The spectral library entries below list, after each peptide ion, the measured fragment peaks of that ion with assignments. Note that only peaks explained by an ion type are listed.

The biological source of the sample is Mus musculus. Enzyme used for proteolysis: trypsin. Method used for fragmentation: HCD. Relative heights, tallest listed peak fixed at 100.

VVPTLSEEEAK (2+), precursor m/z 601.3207
129.102 19 y1-H2O
130.086 11 y1-NH3
171.113 52 int. PT-CO
171.149 100 a2
181.098 21 int. PT-H2O
199.108 72 int. PT
199.144 16 b2
218.149 39 y2
329.180 17 y3-H2O
476.236 19 y4
502.252 22 y9^2+
692.312 45 y6
805.393 63 y7
906.439 76 y8
1003.496 19 y9
Chance of being right: 99%

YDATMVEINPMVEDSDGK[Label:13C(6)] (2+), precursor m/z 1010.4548
104.054 11 imm(M)
135.123 16 y1-H2O
136.076 81 imm(Y)
159.076 9 int. DA-CO
187.072 12 int. DA
210.155 41 y2
229.100 12 int. PM
229.119 17 int. VE
233.095 17 int. TM
251.102 12 a2
270.109 46 int. DAT-H2O
279.098 100 b2
288.120 16 int. DAT
350.135 13 b3
412.213 33 y4
419.161 14 int. DATM
433.171 49 b4-H2O
461.207 10 int. TMVE
527.239 42 y5
572.237 18 int. PMVED
656.283 47 y6
965.429 12 y9-H2O
983.445 90 y9
1097.483 36 y10
1339.613 21 y12
Chance of being right: 99%

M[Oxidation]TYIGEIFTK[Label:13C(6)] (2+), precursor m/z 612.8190
86.097 85 imm(L/I)
120.082 34 imm(F)
135.123 30 y1-H2O
136.076 97 imm(Y)
136.106 21 y1-NH3
153.134 48 y1
185.093 26 b2-CH4SO
221.098 38 a2
231.080 16 b2-H2O
236.171 10 y2-H2O
249.091 100 b2
254.181 59 y2
300.157 48 int. IGE
394.143 6 b3-H2O
401.250 61 y3
412.156 25 b3
447.225 10 int. GEIF
463.220 5 int. YIGE
514.337 26 y4
682.388 10 y6-H2O
700.399 79 y6
813.480 37 y7
976.549 18 y8
Chance of being right: 99%

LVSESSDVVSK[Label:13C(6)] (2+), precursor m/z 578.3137
135.122 6 y1-H2O
136.106 3 y1-NH3
153.133 5 y1
159.113 1 int. VS-CO
185.165 100 a2
187.108 5 int. VS
189.087 7 int. SE-CO
199.072 2 int. SE-H2O
213.160 22 b2
215.102 2 int. DV
217.082 10 int. SE
222.154 3 y2-H2O
240.165 16 y2
272.087 2 int. SSD-H2O
282.181 1 b3-H2O
286.103 3 int. SES-H2O
290.098 7 int. SSD
300.191 2 b3
302.134 4 int. SDV
304.114 3 int. SES
321.223 1 y3-H2O
339.233 15 y3
389.166 8 int. SSDV
401.203 1 int. SDVV
419.141 1 int. ESSD
438.301 9 y4
553.328 3 y5
640.360 4 y6
727.392 12 y7
856.435 4 y8
925.458 2 y9-H2O
943.466 32 y9
1042.534 2 y10
Chance of being right: 99%

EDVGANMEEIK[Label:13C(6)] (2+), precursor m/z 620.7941
101.071 13 int. GA-CO
102.055 21 a1
104.053 6 imm(M)
129.066 11 int. GA
129.102 5 int. VG-CO
135.122 30 y1-H2O
136.106 31 y1-NH3
153.133 44 y1
157.097 9 int. VG
186.088 8 int. AN
217.082 49 a2
227.066 55 b2-H2O
228.134 3 int. VGA
243.109 13 int. GAN
245.077 100 b2
246.091 13 int. NM
259.092 8 int. EE
261.090 9 int. ME
266.217 23 y2
326.134 31 b3-H2O
375.134 13 int. NME
377.248 21 y3-H2O
383.156 26 b4-H2O
390.132 16 int. MEE
395.260 12 y3
504.174 13 int. NMEE
506.292 7 y4-H2O
524.302 18 y4
655.343 16 y5
752.358 9 y6-NH3
769.386 26 y6
840.423 13 y7
880.417 6 y8-NH3
897.444 63 y8
996.509 9 y9
Chance of being right: 99%

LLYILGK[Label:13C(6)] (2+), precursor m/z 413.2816
86.097 100 imm(L/I)
135.123 8 y1-H2O
136.076 11 imm(Y)
136.107 3 y1-NH3
153.134 9 y1
192.144 3 y2-H2O
199.181 28 a2
210.155 17 y2
227.176 6 b2
249.160 13 int. LY-CO
277.155 14 int. LY
323.239 18 y3
390.240 1 b3
436.324 5 y4
599.391 7 y5
712.469 1 y6
Chance of being right: 99%